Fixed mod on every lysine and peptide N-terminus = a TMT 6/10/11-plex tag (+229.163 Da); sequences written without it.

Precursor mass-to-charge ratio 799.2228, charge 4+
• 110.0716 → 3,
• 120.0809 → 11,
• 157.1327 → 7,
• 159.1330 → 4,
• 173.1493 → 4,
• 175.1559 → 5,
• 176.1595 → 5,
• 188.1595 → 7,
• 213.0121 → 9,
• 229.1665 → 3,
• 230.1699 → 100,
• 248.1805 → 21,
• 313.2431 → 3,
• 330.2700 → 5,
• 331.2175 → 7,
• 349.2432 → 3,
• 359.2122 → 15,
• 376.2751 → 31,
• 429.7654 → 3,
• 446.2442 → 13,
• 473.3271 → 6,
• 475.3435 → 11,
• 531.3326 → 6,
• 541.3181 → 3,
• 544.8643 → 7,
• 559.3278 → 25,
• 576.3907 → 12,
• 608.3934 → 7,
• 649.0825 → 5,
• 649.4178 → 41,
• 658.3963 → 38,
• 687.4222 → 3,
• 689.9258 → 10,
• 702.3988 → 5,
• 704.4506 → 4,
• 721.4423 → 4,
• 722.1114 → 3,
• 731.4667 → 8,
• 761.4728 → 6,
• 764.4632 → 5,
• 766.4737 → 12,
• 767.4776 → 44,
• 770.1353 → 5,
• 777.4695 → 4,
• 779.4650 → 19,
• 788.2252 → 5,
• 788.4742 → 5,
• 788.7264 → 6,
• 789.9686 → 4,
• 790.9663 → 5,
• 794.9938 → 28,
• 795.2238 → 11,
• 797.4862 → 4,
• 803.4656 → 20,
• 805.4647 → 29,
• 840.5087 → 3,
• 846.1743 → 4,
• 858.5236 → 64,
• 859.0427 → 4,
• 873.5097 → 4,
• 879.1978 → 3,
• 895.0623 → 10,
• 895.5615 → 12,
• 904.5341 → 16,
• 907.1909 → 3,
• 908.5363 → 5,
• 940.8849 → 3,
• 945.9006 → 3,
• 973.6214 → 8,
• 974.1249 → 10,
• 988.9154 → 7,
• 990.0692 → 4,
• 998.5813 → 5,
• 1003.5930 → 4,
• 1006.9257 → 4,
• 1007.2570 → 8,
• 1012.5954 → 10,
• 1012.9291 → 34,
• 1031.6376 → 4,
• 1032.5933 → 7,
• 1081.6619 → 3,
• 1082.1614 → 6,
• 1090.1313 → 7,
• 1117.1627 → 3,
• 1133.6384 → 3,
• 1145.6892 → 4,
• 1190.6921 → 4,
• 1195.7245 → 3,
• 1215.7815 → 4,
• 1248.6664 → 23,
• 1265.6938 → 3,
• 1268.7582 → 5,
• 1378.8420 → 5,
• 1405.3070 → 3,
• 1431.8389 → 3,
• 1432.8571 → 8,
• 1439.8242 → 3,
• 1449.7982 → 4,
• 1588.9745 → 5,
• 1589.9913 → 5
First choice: ESLVFVQTDKPIYKPGQTVK (0.99)
Modifications: only the fixed ones; Elemental formula: C137[13C]16H249N29[15N]4O39; Explained intensity: 65%; From protein: Alpha-2-macroglobulin (A2M, F6RI47); Location: 126-145; Measured neutral mass: 3192.862 Da
Marked peaks:
y1 376.28
y2 475.34
y3 576.39
y4 704.45
y5 761.47
y6 858.52
y6(2+) 429.77
y7 1215.78
y7(2+) 608.39
y8 1378.84
y8(2+) 689.93
y10 1588.97
y10(2+) 794.99
y11(2+) 973.62
y11(3+) 649.42
y13(2+) 1081.66
y13(3+) 721.44
y14(2+) 1145.69
y16(2+) 1268.76
y16(3+) 846.17
y17(3+) 879.20
y19(3+) 945.90
b1 359.21
b2 446.24
b3 559.33
b4 658.40
b5 805.46
b6 904.53
b7 1032.59
b8 1133.64
b9 1248.67
b10(2+) 803.47
b12(2+) 908.54
b13(2+) 990.07
b14(3+) 779.47
b17(3+) 873.51
b18(3+) 907.19
y4-NH3 687.42
y6-H2O 840.51
b3-H2O 541.32
a1 331.22
a3 531.33
a5 777.47
internal-QTDK 702.40
internal-KPIY 731.47
imm(F) 120.08
cleaved tag 230.17
y11(2+) iso1 974.12
y13(2+) iso1 1082.16
y10 iso1 1589.99

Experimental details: Origin (species): Equus caballus. Recorded for this sample: strain: Warmblood; material: gluteus medius muscle; mixed groups: myofibrillar myopathy and control horses in one TMT10 set; extract: RIPA buffer protein extract, tryptic peptides. The peptides come from proteins digested with trypsin. Instrument used: Q Exactive HF.